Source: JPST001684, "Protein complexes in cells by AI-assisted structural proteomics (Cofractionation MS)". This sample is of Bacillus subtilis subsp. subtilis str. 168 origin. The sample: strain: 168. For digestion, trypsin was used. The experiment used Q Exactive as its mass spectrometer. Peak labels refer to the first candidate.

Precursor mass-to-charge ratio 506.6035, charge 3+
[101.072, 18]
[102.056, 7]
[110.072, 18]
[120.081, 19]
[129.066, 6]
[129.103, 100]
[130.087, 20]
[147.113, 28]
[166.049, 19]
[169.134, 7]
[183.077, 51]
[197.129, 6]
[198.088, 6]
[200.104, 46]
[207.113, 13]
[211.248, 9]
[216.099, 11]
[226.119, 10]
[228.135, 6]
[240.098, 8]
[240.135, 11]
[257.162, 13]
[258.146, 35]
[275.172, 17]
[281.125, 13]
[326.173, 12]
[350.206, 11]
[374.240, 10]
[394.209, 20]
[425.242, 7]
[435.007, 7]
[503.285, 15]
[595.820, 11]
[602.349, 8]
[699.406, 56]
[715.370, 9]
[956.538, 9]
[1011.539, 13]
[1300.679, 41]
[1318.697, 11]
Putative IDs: unidentified
Observed mass: 1516.789 Da